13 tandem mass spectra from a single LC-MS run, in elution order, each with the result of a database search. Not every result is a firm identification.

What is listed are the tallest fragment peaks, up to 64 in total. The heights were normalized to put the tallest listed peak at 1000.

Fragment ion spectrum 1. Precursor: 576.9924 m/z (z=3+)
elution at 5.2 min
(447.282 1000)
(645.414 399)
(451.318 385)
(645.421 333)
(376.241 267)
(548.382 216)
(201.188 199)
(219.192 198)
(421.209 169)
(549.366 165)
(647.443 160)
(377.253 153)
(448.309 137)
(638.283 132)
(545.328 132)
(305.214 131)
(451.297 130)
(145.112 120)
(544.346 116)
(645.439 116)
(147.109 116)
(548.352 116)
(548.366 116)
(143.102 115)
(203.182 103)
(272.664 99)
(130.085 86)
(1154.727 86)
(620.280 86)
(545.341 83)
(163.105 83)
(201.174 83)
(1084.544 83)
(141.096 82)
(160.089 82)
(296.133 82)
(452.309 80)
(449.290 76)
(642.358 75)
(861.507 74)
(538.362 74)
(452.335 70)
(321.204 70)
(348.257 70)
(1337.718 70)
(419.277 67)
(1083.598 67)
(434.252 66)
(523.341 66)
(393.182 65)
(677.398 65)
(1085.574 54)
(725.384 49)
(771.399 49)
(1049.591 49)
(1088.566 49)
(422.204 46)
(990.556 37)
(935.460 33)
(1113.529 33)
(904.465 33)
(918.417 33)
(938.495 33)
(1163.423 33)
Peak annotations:
| m/z | ion |
|---|---|
| 305.214 | cleaved tag |
| 348.257 | a(1) |
| 421.209 | int. PPPE |
| 447.282 | b(2) |
| 451.318 | y(1) |
| 544.346 | b(3) |
| 548.366 | y(2) |
| 549.366 | y(2) M+1 |
| 645.421 | y(3) |
| 861.507 | y(5) |
| 990.556 | y(6) |
Top hit: (itraq8)-AAPPPESEPPK(itraq8) as its M+1 isotope
Posterior probability: 0.99
Runners-up: nothing close
Mods: an iTRAQ 8-plex tag on the N-terminus and an iTRAQ 8-plex tag on K11; Chemical formula: C64[13C]14H126N18[15N]2O23; Calculated monoisotopic mass: 1726.9715 Da; Matched intensity: 34%

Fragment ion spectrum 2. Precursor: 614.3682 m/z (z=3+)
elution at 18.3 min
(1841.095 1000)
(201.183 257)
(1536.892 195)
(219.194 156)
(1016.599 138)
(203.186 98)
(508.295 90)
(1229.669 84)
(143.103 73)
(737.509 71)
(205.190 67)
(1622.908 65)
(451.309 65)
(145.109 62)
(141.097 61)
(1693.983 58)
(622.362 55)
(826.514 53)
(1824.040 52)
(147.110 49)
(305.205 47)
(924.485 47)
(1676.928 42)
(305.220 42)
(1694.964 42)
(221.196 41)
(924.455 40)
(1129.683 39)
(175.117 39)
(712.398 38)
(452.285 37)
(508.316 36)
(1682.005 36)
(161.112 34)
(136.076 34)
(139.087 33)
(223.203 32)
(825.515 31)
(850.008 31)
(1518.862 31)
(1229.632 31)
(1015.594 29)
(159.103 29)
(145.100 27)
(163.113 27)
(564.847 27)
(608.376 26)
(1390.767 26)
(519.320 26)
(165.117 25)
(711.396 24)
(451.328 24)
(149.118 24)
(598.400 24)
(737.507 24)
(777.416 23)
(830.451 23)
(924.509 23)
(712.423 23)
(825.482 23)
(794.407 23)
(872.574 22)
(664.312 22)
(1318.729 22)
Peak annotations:
| m/z | ion |
|---|---|
| 136.076 | Imm-Y |
| 451.309 | y(1) |
| 508.295 | b(3)^2+ |
| 564.847 | b(4)^2+ |
| 608.376 | precursor-NH3^3+ |
| 712.423 | y(3) |
| 737.509 | b(1) |
| 825.515 | y(4) |
| 826.514 | y(4) M+1 |
| 872.574 | a(2) |
| 1015.594 | b(3) |
| 1016.599 | b(3) M+1 |
Top hit: (itraq8)-K(itraq8)YDLNFK(itraq8) as its M+1 isotope
Posterior probability: 0.30
Runners-up: something unlisted 0.70

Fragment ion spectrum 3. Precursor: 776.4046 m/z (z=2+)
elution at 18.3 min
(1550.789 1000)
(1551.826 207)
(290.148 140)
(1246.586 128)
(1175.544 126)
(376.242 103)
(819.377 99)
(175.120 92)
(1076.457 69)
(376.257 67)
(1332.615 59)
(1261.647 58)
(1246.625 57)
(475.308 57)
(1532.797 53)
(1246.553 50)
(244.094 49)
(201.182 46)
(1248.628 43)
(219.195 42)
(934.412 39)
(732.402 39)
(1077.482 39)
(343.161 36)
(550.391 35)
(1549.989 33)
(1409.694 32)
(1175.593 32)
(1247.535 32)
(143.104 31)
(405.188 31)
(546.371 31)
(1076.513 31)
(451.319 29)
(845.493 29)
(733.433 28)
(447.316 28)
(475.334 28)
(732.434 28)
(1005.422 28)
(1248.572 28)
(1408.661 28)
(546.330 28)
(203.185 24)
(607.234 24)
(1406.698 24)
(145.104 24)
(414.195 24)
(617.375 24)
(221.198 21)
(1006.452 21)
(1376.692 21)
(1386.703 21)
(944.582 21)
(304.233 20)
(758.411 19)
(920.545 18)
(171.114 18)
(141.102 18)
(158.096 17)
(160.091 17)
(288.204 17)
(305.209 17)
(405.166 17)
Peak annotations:
| m/z | ion |
|---|---|
| 175.120 | y(1) |
| 290.148 | y(2) |
| 376.257 | b(1) |
| 405.166 | y(3) |
| 447.316 | a(2) |
| 607.234 | y(5) |
| 732.434 | b(5) |
| 733.433 | b(5) M+1 |
| 819.377 | y(7) |
| 845.493 | b(6) |
| 934.412 | y(8) |
| 944.582 | b(7) |
| 1175.544 | y(11) |
| 1261.647 | b(10) |
| 1376.692 | b(11) |
Top hit: (itraq8)-AVAADLVSDDDR as its M+1 isotope
Posterior probability: 0.99
Runners-up: nothing close
Mods: an iTRAQ 8-plex tag on the N-terminus; Chemical formula: C57[13C]7H107N18[15N]O25; Calculated monoisotopic mass: 1549.7891 Da; Matched intensity: 22%

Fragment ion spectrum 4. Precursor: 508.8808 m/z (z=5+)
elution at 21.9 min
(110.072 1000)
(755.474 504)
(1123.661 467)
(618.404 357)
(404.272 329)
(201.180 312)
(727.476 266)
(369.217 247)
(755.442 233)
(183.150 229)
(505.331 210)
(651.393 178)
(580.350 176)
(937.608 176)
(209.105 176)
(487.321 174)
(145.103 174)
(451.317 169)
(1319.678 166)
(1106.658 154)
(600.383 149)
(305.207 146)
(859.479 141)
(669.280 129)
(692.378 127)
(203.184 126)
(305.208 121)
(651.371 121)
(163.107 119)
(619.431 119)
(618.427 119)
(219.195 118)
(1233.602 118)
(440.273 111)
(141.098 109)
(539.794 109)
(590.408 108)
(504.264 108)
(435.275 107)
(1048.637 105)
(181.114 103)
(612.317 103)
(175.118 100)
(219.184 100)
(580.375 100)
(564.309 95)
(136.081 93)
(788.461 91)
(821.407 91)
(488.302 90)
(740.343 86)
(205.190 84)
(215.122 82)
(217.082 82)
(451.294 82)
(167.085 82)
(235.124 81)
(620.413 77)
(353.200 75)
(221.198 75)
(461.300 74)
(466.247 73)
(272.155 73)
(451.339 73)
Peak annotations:
| m/z | ion |
|---|---|
| 110.072 | Imm-H |
| 305.208 | cleaved tag |
| 404.272 | b(1) |
| 451.317 | y(1) |
| 487.321 | b(2)-H2O |
| 505.331 | b(2) |
| 580.350 | y(2) |
| 590.408 | a(3) |
| 618.404 | b(3) |
| 651.393 | y(3) |
| 727.476 | a(4) |
| 755.474 | b(4) |
| 788.461 | y(4) |
| 859.479 | y(5) |
| 1048.637 | b(7)-H2O |
| 1123.661 | b(8) |
| 1319.678 | y(9) |
Top hit: (itraq8)-VTLHPITGPPSEFAHAEK(itraq8) as its M+1 isotope
Posterior probability: 0.99
Runners-up: nothing close
Mods: an iTRAQ 8-plex tag on the N-terminus and an iTRAQ 8-plex tag on K18; Chemical formula: C102[13C]14H183N29[15N]2O32; Calculated monoisotopic mass: 2538.4056 Da; Matched intensity: 45%

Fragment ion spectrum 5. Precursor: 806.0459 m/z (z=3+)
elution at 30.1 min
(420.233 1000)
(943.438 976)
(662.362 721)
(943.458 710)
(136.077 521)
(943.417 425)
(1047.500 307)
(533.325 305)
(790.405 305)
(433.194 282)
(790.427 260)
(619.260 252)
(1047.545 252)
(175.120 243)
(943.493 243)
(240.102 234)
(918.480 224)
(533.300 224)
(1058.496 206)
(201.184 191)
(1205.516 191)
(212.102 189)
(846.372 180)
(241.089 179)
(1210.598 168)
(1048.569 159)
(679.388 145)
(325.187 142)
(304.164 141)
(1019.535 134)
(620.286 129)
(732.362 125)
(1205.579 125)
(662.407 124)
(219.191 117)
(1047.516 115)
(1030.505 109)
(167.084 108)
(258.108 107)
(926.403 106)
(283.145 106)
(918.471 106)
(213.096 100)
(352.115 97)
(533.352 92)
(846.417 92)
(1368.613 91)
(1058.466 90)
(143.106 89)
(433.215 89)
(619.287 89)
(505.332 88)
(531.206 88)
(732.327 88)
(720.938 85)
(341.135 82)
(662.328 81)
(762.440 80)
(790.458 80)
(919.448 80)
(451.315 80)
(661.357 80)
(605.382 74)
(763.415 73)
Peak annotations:
| m/z | ion |
|---|---|
| 136.077 | Imm-Y |
| 175.120 | y(1) |
| 212.102 | int. PN |
| 258.108 | int. EQ |
| 304.164 | y(2) |
| 325.187 | int. PNL |
| 420.233 | b(1) |
| 505.332 | a(2) |
| 531.206 | y(4)-NH3 |
| 533.325 | b(2) |
| 619.260 | y(5) |
| 662.362 | b(3) |
| 732.362 | y(6) |
| 790.427 | b(4) |
| 918.480 | b(5) |
| 926.403 | y(8)-NH3 |
| 943.438 | y(8) |
| 1019.535 | a(6) |
| 1030.505 | b(6)-NH3 |
| 1047.516 | b(6) |
| 1058.466 | y(9) |
| 1210.598 | b(7) |
| 1368.613 | y(11) |
Top hit: (itraq8)-DLEQQEYFDPNLADEER as its M+1 isotope
Posterior probability: 0.99
Runners-up: nothing close
Mods: an iTRAQ 8-plex tag on the N-terminus; Chemical formula: C97[13C]7H155N26[15N]O39; Calculated monoisotopic mass: 2414.1181 Da; Matched intensity: 48%

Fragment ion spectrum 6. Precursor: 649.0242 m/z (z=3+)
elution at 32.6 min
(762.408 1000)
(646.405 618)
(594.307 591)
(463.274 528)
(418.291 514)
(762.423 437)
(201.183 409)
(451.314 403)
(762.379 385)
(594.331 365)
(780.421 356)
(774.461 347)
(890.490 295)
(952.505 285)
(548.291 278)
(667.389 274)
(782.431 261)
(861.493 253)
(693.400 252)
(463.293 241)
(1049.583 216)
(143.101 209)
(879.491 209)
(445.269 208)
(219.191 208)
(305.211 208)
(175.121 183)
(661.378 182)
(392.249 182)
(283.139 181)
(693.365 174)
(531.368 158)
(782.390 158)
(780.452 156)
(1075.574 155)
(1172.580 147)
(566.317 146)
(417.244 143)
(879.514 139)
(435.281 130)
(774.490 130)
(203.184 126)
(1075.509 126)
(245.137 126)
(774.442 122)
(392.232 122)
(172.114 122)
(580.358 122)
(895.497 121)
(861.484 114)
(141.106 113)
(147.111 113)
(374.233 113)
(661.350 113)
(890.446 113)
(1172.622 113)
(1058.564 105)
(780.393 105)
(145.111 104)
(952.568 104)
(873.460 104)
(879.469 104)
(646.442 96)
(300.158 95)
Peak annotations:
| m/z | ion |
|---|---|
| 305.211 | cleaved tag |
| 392.249 | b(1) |
| 435.281 | a(2) |
| 445.269 | b(2)-H2O |
| 451.314 | y(1) |
| 463.274 | b(2) |
| 566.317 | a(3) |
| 580.358 | y(2) |
| 594.331 | b(3) |
| 667.389 | y(3) |
| 693.400 | b(4) |
| 762.408 | b(5)-H2O |
| 780.421 | b(5) |
| 782.431 | y(4) |
| 861.484 | b(6)-H2O |
| 879.491 | b(6) |
| 895.497 | y(5) |
| 1049.583 | b(8) |
Top hit: (itraq8)-SAMVSVIGLDSEK(itraq8) as its M+1 isotope
Posterior probability: 0.99
Runners-up: nothing close
Mods: an iTRAQ 8-plex tag on the N-terminus and an iTRAQ 8-plex tag on K13; Chemical formula: C70[13C]14H146N20[15N]2O27S; Calculated monoisotopic mass: 1943.0859 Da; Matched intensity: 36%

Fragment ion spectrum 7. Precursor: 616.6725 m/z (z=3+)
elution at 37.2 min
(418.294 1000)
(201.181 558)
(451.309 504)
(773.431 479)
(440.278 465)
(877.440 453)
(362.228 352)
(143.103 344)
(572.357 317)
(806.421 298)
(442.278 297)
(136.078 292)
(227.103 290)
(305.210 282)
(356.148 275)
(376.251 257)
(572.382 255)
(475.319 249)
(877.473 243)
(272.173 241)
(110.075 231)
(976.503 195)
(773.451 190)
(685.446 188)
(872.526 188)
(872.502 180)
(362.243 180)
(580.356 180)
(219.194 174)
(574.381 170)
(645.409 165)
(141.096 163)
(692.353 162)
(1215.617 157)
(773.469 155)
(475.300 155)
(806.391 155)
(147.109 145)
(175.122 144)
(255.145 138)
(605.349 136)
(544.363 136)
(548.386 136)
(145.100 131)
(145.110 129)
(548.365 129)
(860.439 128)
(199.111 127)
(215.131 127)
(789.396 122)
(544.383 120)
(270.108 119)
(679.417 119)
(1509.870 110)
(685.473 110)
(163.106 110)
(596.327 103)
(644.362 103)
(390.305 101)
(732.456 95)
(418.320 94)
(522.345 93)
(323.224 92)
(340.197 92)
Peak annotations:
| m/z | ion |
|---|---|
| 136.078 | Imm-Y |
| 175.122 | y(1) |
| 255.145 | y(2)-NH3 |
| 272.173 | y(2) |
| 305.210 | cleaved tag |
| 356.148 | int. PEE |
| 390.305 | a(1) |
| 418.294 | b(1) |
| 442.278 | y(4) |
| 605.349 | y(5) |
| 773.431 | b(4) |
| 789.396 | y(7)-NH3 |
| 806.421 | y(7) |
| 860.439 | y(8)-NH3 |
| 872.502 | b(5) |
| 877.440 | y(8) |
| 976.503 | y(9) |
Top hit: (itraq8)-LPEEVVANSYGLPR
Posterior probability: 0.99
Runners-up: nothing close
Mods: an iTRAQ 8-plex tag on the N-terminus; Chemical formula: C76[13C]7H134N21[15N]O25; Calculated monoisotopic mass: 1847.0096 Da; Matched intensity: 35%; Cleavage: one end was not made by the enzyme

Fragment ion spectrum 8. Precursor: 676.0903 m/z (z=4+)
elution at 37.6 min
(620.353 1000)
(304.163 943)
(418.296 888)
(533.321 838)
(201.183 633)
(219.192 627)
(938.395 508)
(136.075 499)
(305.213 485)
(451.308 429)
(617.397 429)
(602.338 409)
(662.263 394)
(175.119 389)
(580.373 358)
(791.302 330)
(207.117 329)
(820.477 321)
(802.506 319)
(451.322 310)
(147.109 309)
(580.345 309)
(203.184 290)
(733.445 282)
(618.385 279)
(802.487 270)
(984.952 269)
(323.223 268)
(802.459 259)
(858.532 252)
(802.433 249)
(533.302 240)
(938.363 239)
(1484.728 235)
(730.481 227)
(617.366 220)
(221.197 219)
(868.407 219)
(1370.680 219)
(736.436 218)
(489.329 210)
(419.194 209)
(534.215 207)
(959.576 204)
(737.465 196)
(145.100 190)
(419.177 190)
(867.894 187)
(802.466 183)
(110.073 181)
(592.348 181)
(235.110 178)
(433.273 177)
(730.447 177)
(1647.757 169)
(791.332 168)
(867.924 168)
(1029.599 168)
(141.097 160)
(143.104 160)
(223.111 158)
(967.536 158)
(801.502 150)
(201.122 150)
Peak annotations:
| m/z | ion |
|---|---|
| 136.075 | Imm-Y |
| 175.119 | y(1) |
| 201.122 | int. SL |
| 235.110 | int. SF |
| 304.163 | y(2) |
| 305.213 | cleaved tag |
| 418.296 | b(1) |
| 419.194 | y(3) |
| 533.321 | b(2) |
| 534.215 | y(4) |
| 580.373 | int. K(itraq8)F |
| 602.338 | b(3)-H2O |
| 620.353 | b(3) |
| 662.263 | y(5) |
| 733.445 | b(4) |
| 791.302 | y(6) |
| 802.459 | b(5)-H2O |
| 820.477 | b(5) |
| 867.924 | y(11)^2+ |
| 938.395 | y(7) |
| 967.536 | b(6) |
| 984.952 | y(13)^2+ |
| 1370.680 | y(8) |
| 1484.728 | y(9) |
Top hit: (itraq8)-LDSLSFSYNK(itraq8)FEQDDER
Posterior probability: 0.99
Runners-up: nothing close
Mods: an iTRAQ 8-plex tag on the N-terminus and an iTRAQ 8-plex tag on K10; Chemical formula: C105[13C]14H181N29[15N]2O40; Calculated monoisotopic mass: 2700.3492 Da; Matched intensity: 49%; Taxon: Arachis hypogaea; Cleavage: one end was not made by the enzyme

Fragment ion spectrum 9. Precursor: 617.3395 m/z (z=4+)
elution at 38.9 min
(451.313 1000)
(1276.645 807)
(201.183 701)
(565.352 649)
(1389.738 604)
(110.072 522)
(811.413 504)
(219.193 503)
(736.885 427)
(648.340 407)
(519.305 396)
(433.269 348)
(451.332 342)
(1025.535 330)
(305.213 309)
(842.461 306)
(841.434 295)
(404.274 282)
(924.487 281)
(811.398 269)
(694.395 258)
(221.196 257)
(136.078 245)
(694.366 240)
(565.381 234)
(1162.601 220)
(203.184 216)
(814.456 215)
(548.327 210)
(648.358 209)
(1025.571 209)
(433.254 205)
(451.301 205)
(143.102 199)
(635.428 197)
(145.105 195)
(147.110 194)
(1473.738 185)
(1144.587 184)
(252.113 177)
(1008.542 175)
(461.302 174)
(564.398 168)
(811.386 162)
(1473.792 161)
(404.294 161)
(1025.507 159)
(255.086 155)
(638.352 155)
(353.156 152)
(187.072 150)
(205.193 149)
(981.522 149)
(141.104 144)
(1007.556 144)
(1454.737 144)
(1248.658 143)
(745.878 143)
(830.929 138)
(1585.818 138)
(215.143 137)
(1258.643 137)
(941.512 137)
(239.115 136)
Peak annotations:
| m/z | ion |
|---|---|
| 305.213 | cleaved tag |
| 433.269 | b(1) |
| 451.313 | y(1) |
| 564.398 | y(2) |
| 635.428 | y(3) |
| 694.366 | b(4) |
| 841.434 | b(5) |
Top hit: (itraq8)-QFGGFVSDSTVGAEAAALK(itraq8) as its M+3 isotope
Posterior probability: 0.80
Runners-up: something unlisted 0.20

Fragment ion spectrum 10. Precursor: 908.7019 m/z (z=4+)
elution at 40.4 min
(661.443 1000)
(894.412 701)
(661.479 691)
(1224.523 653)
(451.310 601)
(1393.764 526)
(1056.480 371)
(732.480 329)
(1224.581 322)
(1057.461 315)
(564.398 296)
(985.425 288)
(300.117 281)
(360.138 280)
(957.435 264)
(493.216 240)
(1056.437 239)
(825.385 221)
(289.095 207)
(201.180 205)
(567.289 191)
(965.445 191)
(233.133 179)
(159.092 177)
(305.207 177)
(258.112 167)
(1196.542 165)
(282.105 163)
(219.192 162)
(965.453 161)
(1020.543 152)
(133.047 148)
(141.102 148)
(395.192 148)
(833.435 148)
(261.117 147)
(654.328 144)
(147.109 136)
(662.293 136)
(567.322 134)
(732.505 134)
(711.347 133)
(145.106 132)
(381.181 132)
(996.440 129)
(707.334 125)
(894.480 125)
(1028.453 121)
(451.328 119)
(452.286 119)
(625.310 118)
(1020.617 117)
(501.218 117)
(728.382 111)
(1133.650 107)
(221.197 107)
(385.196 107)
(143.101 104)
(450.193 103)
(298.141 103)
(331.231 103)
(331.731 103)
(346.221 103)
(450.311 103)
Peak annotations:
| m/z | ion |
|---|---|
| 159.092 | Imm-W |
| 282.105 | int. PDS-H2O |
| 300.117 | int. PDS |
| 305.207 | cleaved tag |
| 331.231 | y(3)^2+ |
| 331.731 | y(3)^2+ M+1 |
| 451.310 | y(1) |
| 452.286 | b(1) |
| 564.398 | y(2) |
| 567.322 | y(7)^2+ |
| 661.443 | y(3) |
| 662.293 | int. PYIC(cam)Q |
| 732.480 | y(4) |
| 957.435 | b(6) |
| 1133.650 | y(7) |
| 1393.764 | y(9) |
Top hit: (itraq8)-FSSGNC(cam)PPAPDSIGWQETPYIC(cam)QAPIK(itraq8) as its M+3 isotope
Posterior probability: 0.80
Runners-up: (itraq8)-FSSGNC(cam)PPAPDSIGWQ(deam)ETPYIC(cam)QAPIK(itraq8) as its M+2 isotope 0.05
The extra dalton could be deamidation or an isotope peak.
Taxon: Arachis hypogaea

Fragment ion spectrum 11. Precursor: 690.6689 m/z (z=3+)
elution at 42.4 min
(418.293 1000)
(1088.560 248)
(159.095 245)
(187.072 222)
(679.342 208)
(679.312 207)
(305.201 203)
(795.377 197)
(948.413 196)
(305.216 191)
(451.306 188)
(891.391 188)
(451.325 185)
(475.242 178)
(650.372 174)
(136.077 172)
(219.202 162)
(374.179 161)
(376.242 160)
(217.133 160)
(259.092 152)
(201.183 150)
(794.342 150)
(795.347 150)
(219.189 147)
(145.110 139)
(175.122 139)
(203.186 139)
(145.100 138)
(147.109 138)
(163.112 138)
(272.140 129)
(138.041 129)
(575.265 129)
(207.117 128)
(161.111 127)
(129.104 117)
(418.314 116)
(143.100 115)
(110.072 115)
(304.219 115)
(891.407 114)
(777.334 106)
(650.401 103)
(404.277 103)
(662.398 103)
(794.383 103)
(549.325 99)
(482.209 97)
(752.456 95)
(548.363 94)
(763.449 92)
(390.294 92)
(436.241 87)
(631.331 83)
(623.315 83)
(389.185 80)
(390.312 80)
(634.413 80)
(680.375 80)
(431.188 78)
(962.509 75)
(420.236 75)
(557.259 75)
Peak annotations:
| m/z | ion |
|---|---|
| 175.122 | y(1) |
| 272.140 | y(2)-NH3 |
| 305.216 | cleaved tag |
| 418.293 | b(1) |
| 475.242 | y(3) |
| 634.413 | a(3) |
| 679.342 | y(5) |
| 777.334 | y(6)-NH3 |
| 891.407 | y(7) |
Top hit: (itraq8)-LPFEGSGEGPN(deam)GFWNR as its M+1 isotope
Posterior probability: 0.35
Runners-up: something unlisted 0.65

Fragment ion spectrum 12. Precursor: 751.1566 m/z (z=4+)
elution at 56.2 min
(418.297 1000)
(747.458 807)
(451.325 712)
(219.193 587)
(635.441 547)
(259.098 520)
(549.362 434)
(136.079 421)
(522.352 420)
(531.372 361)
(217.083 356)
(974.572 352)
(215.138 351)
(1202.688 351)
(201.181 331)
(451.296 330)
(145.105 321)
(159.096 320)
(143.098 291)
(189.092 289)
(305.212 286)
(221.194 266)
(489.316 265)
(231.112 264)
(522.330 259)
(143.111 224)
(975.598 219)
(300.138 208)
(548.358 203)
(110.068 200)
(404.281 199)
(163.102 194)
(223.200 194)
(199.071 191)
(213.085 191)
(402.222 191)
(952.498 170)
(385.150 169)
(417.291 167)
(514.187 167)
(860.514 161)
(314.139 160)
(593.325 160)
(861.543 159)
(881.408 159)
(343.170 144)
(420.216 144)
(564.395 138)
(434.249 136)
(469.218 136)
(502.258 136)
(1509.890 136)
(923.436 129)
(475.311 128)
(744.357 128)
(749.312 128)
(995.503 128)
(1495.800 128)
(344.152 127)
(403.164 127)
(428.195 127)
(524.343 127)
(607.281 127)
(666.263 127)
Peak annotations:
| m/z | ion |
|---|---|
| 305.212 | cleaved tag |
| 418.297 | b(1) |
| 451.325 | y(1) |
| 522.352 | y(2) |
| 531.372 | b(2) |
| 635.441 | y(3) |
| 747.458 | b(4) |
| 974.572 | b(6) |
| 1202.688 | b(8) |
Top hit: (itraq8)-IITDINIDVESGEFDTEGLLAK(itraq8) as its M+1 isotope
Posterior probability: 0.90
Runners-up: nothing close
Mods: an iTRAQ 8-plex tag on the N-terminus and an iTRAQ 8-plex tag on K22; Chemical formula: C119[13C]14H218N30[15N]2O45; Calculated monoisotopic mass: 2999.6164 Da; Matched intensity: 29%

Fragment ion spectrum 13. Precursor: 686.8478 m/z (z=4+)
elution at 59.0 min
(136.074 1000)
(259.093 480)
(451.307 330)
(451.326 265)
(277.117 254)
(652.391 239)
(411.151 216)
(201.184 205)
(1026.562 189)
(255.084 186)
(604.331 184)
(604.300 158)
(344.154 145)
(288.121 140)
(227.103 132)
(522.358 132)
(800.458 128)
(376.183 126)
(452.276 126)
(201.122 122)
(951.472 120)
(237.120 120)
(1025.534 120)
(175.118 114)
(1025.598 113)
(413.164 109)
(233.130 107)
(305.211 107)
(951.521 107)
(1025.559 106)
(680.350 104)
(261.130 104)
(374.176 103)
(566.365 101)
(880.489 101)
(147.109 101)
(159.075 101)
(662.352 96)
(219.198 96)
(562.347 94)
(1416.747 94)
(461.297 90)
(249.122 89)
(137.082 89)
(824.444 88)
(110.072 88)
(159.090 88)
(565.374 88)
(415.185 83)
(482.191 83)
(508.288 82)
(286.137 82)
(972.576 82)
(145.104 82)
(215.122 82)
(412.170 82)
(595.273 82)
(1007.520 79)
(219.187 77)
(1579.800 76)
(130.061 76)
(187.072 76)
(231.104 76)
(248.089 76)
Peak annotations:
| m/z | ion |
|---|---|
| 110.072 | Imm-H |
| 136.074 | Imm-Y |
| 159.090 | Imm-W |
| 249.122 | a(2) |
| 277.117 | b(2) |
| 286.137 | int. DVA |
| 305.211 | cleaved tag |
| 376.183 | b(3) |
| 451.326 | y(1) |
| 522.358 | y(2) |
| 604.300 | int. PYLET |
| 972.576 | y(6) |
| 1416.747 | y(10) |
| 1579.800 | y(11) |
Top hit: FEVWPYLETYTEDVAHELAK(itraq8)
Posterior probability: 0.80
Runners-up: something unlisted 0.20

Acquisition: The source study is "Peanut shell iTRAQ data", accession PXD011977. Sample origin: Arachis hypogaea. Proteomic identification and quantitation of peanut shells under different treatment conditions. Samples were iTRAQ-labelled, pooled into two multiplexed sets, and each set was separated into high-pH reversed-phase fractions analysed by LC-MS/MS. Sample details: run type: fraction series; material: shell; extract: high-pH reversed-phase peptide fraction; itraq channels: mixed treatment conditions. Enzyme: trypsin. Measured on TripleTOF 5600.